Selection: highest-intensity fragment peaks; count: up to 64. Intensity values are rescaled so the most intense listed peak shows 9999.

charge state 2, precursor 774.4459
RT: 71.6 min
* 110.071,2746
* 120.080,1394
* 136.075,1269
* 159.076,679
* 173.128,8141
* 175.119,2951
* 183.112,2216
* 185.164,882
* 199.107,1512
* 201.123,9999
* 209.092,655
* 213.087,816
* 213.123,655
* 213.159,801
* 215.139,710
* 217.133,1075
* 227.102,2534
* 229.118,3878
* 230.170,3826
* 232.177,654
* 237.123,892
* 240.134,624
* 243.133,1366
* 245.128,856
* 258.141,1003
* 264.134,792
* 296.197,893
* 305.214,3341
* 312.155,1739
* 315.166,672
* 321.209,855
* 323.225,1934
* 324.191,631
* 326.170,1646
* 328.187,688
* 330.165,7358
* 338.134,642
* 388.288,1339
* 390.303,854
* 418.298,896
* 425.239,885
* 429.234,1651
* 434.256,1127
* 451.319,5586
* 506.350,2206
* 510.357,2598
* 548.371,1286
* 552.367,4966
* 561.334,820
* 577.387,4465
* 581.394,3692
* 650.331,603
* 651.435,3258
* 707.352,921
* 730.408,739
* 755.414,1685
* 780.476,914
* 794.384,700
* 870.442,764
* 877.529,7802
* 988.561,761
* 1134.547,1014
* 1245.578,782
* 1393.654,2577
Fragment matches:
y1 +K(tmtpro)	451.32
y2 +T	552.37
y3 +V	651.44
y4 +E	780.48
y5 +P	877.53
b2 +TV	201.12
b3 +E	330.17
b4 +V	429.23
y6-H2O	988.56
b2-H2O	183.11
b3-H2O	312.16
a2	173.13
int. VL-CO	185.16
int. EP-CO	199.11
int. EP-H2O	209.09
int. VL	213.16
int. LE-CO	215.14
int. EP	227.10
int. VE	229.12
int. LE	243.13
int. PEV	326.17
int. VEV	328.19
tag ion	305.21
Suggested sequence: TVEVLEPEVTK(tmtpro) (99%)
PTMs: a TMTpro tag on K11 | Monoisotopic mass: 1546.8779 Da | Share of listed intensity explained: 56% | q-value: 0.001 | Observed mass: 1546.877 Da

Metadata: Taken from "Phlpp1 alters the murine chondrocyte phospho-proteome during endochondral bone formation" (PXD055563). Species of origin: Mus musculus. Sample conditions: material: chondrocytes; extract: total protein (unenriched); fraction: 10. The peptides result from digestion with trypsin. Spectra from Orbitrap Fusion Lumos.